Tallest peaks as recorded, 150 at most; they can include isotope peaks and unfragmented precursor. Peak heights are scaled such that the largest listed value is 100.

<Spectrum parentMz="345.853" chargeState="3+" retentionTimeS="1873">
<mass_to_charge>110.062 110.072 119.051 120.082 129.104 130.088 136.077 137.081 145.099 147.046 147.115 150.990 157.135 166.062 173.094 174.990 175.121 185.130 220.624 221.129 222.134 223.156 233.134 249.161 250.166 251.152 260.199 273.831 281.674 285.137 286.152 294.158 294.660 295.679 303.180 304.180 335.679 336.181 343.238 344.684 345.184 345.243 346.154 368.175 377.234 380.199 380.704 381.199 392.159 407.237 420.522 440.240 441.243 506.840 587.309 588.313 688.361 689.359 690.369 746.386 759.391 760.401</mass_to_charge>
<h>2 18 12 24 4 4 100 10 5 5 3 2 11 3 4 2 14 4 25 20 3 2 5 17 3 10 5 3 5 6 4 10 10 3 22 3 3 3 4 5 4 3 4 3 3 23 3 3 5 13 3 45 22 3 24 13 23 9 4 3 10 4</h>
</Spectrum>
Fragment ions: 175.121: y1 +R, 303.180: y2 +Q, 440.240: y3 +H, 220.624: y3^2, 587.309: y4 +F, 294.158: y4^2, 688.361: y5 +T, 759.391: y6 +A, 380.199: y6^2, 286.152: y2-NH3, 335.679: y5-H2O^2, 249.161: a2, 145.099: int(AT-CO), 157.135: int(LA-CO), 173.094: int(AT), 185.130: int(LA), 285.137: int(FH), 110.072: imm. H, 120.082: imm. F, 136.077: imm. Y, 137.081: imm. Y iso1, 250.166: a2 iso1, 304.180: y2 iso1, 380.704: y6^2 iso1, 441.243: y3 iso1, 588.313: y4 iso1, 689.359: y5 iso1, 760.401: y6 iso1
Likeliest peptide: YLATFHQR
Probability: 0.99
PTMs: none | Chemical formula: C48H70N14O12 | Matched intensity: 74% | From protein: Eukaryotic translation initiation factor 3 subunit B (EIF3B, P55884) | Residues: 348-355 | Order taken from the database: Y1-L2

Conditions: Sample species: Homo sapiens. How were the ions fragmented? By HCD.